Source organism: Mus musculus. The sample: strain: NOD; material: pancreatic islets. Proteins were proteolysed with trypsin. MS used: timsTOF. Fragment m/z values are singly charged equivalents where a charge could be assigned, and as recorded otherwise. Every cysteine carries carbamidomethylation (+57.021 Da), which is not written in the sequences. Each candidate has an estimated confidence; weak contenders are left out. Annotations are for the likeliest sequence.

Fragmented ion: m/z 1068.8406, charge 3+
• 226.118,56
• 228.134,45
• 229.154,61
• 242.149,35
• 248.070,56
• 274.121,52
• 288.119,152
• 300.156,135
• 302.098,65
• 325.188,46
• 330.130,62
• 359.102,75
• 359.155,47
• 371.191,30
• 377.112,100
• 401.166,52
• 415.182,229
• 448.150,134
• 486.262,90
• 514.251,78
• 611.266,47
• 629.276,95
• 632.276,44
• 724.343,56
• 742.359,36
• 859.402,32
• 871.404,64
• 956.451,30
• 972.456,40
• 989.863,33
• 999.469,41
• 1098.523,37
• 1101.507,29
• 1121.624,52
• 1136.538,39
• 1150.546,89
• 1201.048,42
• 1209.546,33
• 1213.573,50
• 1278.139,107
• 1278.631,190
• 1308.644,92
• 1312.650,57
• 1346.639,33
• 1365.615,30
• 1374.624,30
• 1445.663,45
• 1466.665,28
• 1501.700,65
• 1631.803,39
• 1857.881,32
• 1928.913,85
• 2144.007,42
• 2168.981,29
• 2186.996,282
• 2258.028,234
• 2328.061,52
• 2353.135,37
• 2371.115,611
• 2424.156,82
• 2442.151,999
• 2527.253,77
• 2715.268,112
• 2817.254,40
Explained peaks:
228.134  internal QV
248.070  internal CS
274.121  internal LC
288.119  internal SEA
300.156  b3
302.098  internal ADD
330.130  internal DDV
359.102  internal CSE-H2O
359.155  internal SEAA
371.191  internal LEQ
377.112  internal CSE
401.166  internal ADDV
415.182  b4
448.150  internal CSEA
514.251  b5
611.266  b6-H2O
629.276  b6
632.276  y6-H2O
724.343  b7-H2O
742.359  b7
871.404  b8
972.456  b18^2
999.469  b9
1098.523  b10
1150.546  b22^2
1278.139  b25^2
1278.631  b25^2 iso1
1501.700  b29^2
2168.981  b21-H2O
2186.996  b21
2353.135  b23-H2O
2371.115  b23
2424.156  b24-H2O
2442.151  b24
2715.268  b26
Suggested sequence: LADDVDLEQVANETHGHVGADLAALCSEAAL
Match confidence: 0.99
Competing matches: n/a
Mods: only the fixed ones | Monoisotopic mass: 3203.5041 Da | Mass error: -1.3 ppm | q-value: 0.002 | Source protein: Transitional endoplasmic reticulum ATPase (Vcp, Q01853) | Protein's organism: Mus musculus